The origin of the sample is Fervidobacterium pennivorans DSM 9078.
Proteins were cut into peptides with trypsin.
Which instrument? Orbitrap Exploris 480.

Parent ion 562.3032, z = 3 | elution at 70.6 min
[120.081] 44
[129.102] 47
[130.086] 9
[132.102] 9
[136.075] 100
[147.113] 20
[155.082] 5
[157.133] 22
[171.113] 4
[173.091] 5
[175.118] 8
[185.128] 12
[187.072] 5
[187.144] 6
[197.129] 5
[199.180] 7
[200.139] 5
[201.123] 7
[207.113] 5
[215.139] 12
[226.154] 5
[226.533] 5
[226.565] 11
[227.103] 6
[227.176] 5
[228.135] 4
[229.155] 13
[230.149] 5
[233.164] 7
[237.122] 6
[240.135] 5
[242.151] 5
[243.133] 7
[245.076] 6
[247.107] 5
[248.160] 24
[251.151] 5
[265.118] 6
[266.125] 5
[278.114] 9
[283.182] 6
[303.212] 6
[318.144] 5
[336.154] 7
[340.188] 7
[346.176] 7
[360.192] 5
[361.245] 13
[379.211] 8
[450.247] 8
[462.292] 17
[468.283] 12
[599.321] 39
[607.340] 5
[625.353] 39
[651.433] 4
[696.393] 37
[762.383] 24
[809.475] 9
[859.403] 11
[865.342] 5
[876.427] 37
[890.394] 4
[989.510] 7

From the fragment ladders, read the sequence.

Taking the precursor at m/z 562.3032 with its charge of 3+, we get a neutral mass of 1683.888 Da.

y fragments, read from the C-terminus, starting with one water and one proton (19.018):
y1 147.113: +128.095 = K
y2 248.160: +101.047 = T
y3 361.245: +113.085 = L/I
y4 462.292: +101.047 = T
y5 625.353: +163.061 = Y
y6 696.393: +71.040 = A
y7 809.475: +113.082 = L/I
The last y ion falls 875.42 short of MH+, which corresponds to an unread stretch

From a start of one proton (1.007), the b ions read from the N-terminal end:
b2 226.154: +225.147 = possibly K + P
b4 468.283: +242.129 = possibly E + L/I, or K + N
b5 599.321: +131.038 = M
b6 762.383: +163.062 = Y
b7 876.427: +114.044 = N
b8 989.510: +113.083 = L/I

The steps fix [225.147][242.129]MYNLAYTLTK, where a mass stands for residues that they leave open. Any L could be I.

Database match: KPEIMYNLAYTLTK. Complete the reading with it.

225.147 Da is KP, whose residues add up to 225.148.
242.129 Da is EI, whose residues add up to 242.127.
Calculated mass 1683.891 Da; observed 1683.888 Da.

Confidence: near certain
Fragment matches: 129.102 -> y1-H2O, 130.086 -> y1-NH3, 136.075 -> Y immonium, 147.113 -> y1, 157.133 -> int LA-CO, 185.128 -> int LA, 187.144 -> int TL-CO, 197.129 -> int TL-H2O, 200.139 -> int NL-CO, 215.139 -> int TL, 226.154 -> b2, 227.103 -> int PE, 228.135 -> int NL, 230.149 -> y2-H2O, 237.122 -> int YT-CO, 243.133 -> int EI, 247.107 -> int YT-H2O, 248.160 -> y2, 265.118 -> int YT, 278.114 -> int YN, 318.144 -> int AYT-H2O, 336.154 -> int AYT, 340.188 -> y6-NH3 2+, 361.245 -> y3, 462.292 -> y4, 468.283 -> b4, 599.321 -> b5, 607.340 -> y5-H2O, 625.353 -> y5, 696.393 -> y6, 762.383 -> b6, 809.475 -> y7, 859.403 -> b7-NH3, 876.427 -> b7, 989.510 -> b8